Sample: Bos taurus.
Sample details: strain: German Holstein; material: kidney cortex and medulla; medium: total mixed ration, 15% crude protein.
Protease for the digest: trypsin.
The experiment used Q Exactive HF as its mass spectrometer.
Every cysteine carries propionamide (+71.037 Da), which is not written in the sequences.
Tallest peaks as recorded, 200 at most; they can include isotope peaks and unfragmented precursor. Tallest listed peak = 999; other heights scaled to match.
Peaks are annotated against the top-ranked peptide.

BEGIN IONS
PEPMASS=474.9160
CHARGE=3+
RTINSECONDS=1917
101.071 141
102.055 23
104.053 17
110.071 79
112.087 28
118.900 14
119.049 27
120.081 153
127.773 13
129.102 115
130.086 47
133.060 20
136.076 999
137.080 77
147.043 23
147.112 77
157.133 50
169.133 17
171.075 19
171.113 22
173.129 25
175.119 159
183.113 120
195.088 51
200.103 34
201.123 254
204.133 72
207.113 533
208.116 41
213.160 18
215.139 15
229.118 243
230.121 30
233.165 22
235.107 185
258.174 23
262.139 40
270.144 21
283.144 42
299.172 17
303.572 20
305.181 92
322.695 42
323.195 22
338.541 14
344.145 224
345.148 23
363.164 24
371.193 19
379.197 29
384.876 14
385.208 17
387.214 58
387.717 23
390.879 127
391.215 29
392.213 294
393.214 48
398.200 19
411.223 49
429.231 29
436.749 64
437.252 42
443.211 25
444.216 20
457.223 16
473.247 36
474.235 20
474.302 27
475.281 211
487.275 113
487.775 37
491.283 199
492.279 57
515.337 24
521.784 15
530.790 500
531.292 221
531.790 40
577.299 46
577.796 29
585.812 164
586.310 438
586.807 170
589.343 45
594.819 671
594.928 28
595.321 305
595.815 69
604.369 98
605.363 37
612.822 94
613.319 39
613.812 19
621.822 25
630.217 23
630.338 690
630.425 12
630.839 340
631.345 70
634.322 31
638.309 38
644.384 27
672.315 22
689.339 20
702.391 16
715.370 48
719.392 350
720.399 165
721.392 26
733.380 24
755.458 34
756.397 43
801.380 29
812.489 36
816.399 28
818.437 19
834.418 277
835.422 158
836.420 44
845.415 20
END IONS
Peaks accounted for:
175.119,y1 +R
515.337,y4 +ALR
258.174,y4++
644.384,y5 +E
322.695,y5++
387.214,y6++ +E
436.749,y7++ +V
487.275,y8++ +T
530.790,y9++ +S
594.819,y10++ +Q
630.338,y11++ +A
235.107,b2 +YA
363.164,b3 +Q
756.397,y6-NH3
521.784,y9-H2O++
585.812,y10-H2O++
586.310,y10-NH3++
621.822,y11-NH3++
207.113,a2
173.129,internal TV-CO
183.113,internal TV-H2O
200.103,internal AQ
201.123,internal TV
229.118,internal VE
443.211,internal EEAL
101.071,imm Q
102.055,imm E
112.087,imm R-NH3
136.076,imm Y
137.080,imm Y isotope
208.116,a2 isotope
230.121,internal VE isotope
323.195,y5++ isotope
387.717,y6++ isotope
437.252,y7++ isotope
487.775,y8++ isotope
531.292,y9++ isotope
531.790,y9++ 2nd isotope
586.807,y10-NH3++ isotope
595.321,y10++ isotope
630.839,y11++ isotope
631.345,y11++ 2nd isotope
Top hit: YAQSTVEEALRR (prob. 0.99)
Modifications: none; Formula: C60H99N19O21; Monoisotopic mass: 1421.7263 Da; Precursor mass error: -0.1 ppm; Cleavages seen: 9 of 11